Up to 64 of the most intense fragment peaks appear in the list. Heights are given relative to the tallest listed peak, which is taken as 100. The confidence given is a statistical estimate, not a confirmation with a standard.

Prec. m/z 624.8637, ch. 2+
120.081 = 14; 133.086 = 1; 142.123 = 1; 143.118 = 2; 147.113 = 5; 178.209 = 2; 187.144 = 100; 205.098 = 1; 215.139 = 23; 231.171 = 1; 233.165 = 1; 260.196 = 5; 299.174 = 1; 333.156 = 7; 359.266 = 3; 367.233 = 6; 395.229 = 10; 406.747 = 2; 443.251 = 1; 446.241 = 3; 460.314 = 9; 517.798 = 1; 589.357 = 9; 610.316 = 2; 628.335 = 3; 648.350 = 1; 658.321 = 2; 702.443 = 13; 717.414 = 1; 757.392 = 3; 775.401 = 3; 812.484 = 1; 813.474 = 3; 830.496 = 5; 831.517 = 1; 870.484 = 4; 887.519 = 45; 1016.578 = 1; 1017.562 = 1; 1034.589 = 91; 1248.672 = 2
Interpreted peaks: y1 +K 147.113 | y2 +L 260.196 | y3 +V 359.266 | y4 +T 460.314 | y5 +E 589.357 | y6 +L 702.443 | y7 +Q 830.496 | y8 +G 887.519 | y9 +F 1034.589 | y9++ 517.798 | b2 +TI 215.139 | y7-H2O 812.484 | y7-NH3 813.474 | y7-H2O++ 406.747 | y9-H2O 1016.578 | y9-NH3 1017.562 | a2 187.144 | internal FG 205.098 | internal GQL 299.174 | internal FGQ 333.156 | internal LETV 443.251 | internal IFGQ 446.241 | imm F 120.081
Leading candidate: TIFGQLETVLK (confidence 99%)
Modified residues: none | Elemental formula: C58H97N13O17 | Theoretical neutral mass: 1247.7125 Da | Mass error: +0.2 ppm | Backbone bonds with an ion: 9 of 10 | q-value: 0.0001 | Protein's organism: Trichoplusia ni | Precursor neutral mass: 1247.713 Da | Order taken from the database: T1-I2

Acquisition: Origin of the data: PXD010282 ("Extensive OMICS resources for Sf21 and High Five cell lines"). The study's record names Spodoptera frugiperda and Trichoplusia ni. Recorded for this sample: strain: High Five; material: cells; extract: tryptic peptides, high pH reversed-phase prefractionated; method: MaxQuant Andromeda peak list, HCD FTMS. The proteins underwent trypsin digestion. Note that fragments of known charge are reported as if singly charged.